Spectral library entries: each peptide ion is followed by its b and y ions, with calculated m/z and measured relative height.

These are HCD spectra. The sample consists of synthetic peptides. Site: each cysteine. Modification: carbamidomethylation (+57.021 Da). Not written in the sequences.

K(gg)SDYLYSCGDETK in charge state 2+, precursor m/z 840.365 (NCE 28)
147.113 [7] (y1)
248.160 [16] (y2)
330.177 [21] (b2)
377.203 [7] (y3)
445.204 [18] (b3)
492.230 [4] (y4)
549.251 [15] (y5)
608.267 [20] (b4)
709.282 [21] (y6)
721.352 [36] (b5)
796.314 [75] (y7)
884.415 [26] (b6)
959.378 [100] (y8)
971.447 [7] (b7)
1072.462 [48] (y9)
1131.478 [4] (b8)
1235.525 [33] (y10)
1303.526 [3] (b10)
1350.552 [49] (y11)
1432.568 [4] (b11)
1437.584 [28] (y12)

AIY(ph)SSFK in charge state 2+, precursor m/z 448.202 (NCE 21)
147.113 [3] (y1)
185.128 [22] (b2)
294.181 [2] (y2)
381.213 [1] (y3)
412.683 [23] (y6++)
428.158 [6] (b3)
468.245 [9] (y4)
711.275 [100] (y5)
824.359 [5] (y6)

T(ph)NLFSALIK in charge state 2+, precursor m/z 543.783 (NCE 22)
147.113 [20] (y1)
260.197 [10] (y2)
296.064 [5] (b2)
373.281 [4] (y3)
409.148 [6] (b3)
444.318 [8] (y4)
453.276 [14] (y8++)
531.350 [49] (y5)
678.419 [100] (y6)
791.503 [35] (y7)
905.545 [27] (y8)

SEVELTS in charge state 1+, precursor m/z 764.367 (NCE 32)
207.098 [12] (y2)
217.082 [100] (b2)
316.150 [76] (b3)
445.193 [71] (b4)
449.224 [5] (y4)
558.277 [13] (b5)
659.325 [6] (b6)